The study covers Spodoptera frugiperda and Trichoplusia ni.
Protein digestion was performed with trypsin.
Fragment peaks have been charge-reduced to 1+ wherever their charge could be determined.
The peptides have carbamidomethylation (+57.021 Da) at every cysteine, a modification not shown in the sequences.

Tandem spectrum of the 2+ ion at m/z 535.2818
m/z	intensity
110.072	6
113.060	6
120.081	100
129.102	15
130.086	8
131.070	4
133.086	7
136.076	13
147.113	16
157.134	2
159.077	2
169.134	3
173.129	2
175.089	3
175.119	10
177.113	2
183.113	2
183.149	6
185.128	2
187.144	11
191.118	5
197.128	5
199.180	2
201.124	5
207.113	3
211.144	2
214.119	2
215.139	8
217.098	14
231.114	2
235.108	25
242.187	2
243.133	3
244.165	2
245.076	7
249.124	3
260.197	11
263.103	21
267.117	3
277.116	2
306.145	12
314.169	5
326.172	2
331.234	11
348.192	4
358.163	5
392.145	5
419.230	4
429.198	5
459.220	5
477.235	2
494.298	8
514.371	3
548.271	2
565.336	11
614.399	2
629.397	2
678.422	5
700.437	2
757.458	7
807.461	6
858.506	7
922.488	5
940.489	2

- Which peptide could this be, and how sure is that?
  FDEIAYALK
Certainty: 99%

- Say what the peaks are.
  120.08 = imm F; 129.10 = y1-H2O+; 130.09 = y1-NH3+; 136.08 = imm Y; 147.11 = y1+; 157.13 = internal IA-CO; 185.13 = internal IA; 215.14 = internal EI-CO; 235.11 = a2+; 242.19 = y2-H2O+; 243.13 = internal EI; 245.08 = internal DE; 260.20 = y2+; 263.10 = b2+; 306.15 = internal AYA; 314.17 = internal EIA; 331.23 = y3+; 348.19 = internal IAY; 358.16 = internal DEI; 392.15 = b3+; 419.23 = internal IAYA; 429.20 = internal DEIA; 477.24 = internal EIAY; 494.30 = y4+; 565.34 = y5+; 678.42 = y6+; 807.46 = y7+; 922.49 = y8+

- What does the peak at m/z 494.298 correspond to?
  The ion y4+ gives the peak at m/z 494.298; it corresponds to the last 4 residues (YALK), charge 1+.

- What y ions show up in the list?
  y1, y2, y3, y4, y5, y6, y7 and y8.

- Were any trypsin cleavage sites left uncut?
  Zero.